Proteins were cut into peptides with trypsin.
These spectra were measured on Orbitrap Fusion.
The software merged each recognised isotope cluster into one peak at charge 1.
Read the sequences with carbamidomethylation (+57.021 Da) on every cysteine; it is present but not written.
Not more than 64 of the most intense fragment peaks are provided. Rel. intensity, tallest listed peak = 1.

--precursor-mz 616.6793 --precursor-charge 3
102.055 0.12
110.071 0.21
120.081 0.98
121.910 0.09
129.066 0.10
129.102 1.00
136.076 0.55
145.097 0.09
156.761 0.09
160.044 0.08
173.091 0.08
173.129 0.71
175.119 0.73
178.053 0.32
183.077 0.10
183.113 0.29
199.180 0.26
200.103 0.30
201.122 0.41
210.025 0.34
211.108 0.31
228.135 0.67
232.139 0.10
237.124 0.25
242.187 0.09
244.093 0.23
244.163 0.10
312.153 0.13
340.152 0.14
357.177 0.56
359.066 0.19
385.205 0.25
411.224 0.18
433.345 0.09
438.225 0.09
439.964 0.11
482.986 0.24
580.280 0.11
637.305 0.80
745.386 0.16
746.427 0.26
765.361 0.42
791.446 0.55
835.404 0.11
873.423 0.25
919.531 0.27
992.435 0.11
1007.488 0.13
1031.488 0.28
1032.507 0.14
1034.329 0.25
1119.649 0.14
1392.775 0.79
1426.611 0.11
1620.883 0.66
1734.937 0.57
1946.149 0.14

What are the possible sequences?
INEVTATTVKPIKYDR - confident

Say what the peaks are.
ion	m/z
y_1	175.119
y_6	791.446
y_7	919.531
y_9	1119.649
y_12	1392.775
y_13++	746.427
y_14	1620.883
y_15	1734.937
b_2	228.135
b_3	357.177
b_2-NH3	211.108
b_3-NH3	340.152
Imm-E	102.055
Imm-Y	136.076

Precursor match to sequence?
Using the theoretical m/z of 616.6790, one obtains an error of +0.4 ppm.

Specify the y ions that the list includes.
y1, y6, y7, y9, y12, y13, y14 and y15.